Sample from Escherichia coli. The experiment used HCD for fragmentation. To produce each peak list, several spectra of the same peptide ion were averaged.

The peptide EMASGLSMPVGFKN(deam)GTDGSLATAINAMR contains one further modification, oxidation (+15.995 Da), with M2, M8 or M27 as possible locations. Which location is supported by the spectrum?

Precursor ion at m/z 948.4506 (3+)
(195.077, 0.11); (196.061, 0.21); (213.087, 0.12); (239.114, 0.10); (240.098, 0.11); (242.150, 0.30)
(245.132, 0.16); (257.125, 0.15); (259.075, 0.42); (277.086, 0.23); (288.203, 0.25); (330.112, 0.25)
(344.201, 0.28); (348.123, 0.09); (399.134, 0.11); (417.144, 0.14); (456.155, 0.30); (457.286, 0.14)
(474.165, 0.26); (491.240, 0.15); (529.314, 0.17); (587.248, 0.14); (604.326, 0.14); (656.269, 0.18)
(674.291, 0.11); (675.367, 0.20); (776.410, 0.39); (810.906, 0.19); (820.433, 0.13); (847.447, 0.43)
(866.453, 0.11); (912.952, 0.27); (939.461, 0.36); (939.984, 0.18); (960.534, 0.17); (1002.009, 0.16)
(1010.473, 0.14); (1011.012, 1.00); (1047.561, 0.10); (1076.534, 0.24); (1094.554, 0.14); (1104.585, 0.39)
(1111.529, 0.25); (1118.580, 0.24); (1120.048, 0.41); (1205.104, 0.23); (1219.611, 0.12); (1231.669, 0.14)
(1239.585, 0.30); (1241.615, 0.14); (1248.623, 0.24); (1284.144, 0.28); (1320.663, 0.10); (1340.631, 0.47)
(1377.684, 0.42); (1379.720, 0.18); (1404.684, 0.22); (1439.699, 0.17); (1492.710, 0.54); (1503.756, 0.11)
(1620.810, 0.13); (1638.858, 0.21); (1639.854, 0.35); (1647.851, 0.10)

The modification is assigned to M2: EM(ox)ASGLSMPVGFKN(deam)GTDGSLATAINAMR. Placement on M2 fits y21²⁺ at 1076.534, y22²⁺ at 1120.048 and y26²⁺ at 1284.144; placement on M8 does not. There is a fit between y8 at 847.447, y20²⁺ at 1011.012 and y15 at 1492.710 and M2, and none between y8 at 847.447, y20²⁺ at 1011.012 and y15 at 1492.710 and M27.

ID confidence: 0.99
Assigned peaks: y20²⁺ (1011.012); y15 (1492.710); y8 (847.447); b2-H2O (259.075); y14 (1377.684); y22²⁺ (1120.048); y11 (1104.585); y7 (776.410); y26²⁺ (1284.144); y18²⁺ (912.952); b5-H2O (474.165); b3-H2O (330.112); y21²⁺ (1076.534); y25²⁺ (1248.623); y24²⁺ (1205.104); b2 (277.086); y6 (675.367); y16²⁺ (810.906); PVGFK internal (529.314); y9 (960.534); y20-H2O²⁺ (1002.009); y4 (491.240); b6-H2O (587.248); b4-H2O (417.144); y5 (604.326); y16 (1620.810); b2-CH4SO (213.087); y12 (1219.611); y10 (1047.561); y13 (1320.663); b3 (348.123)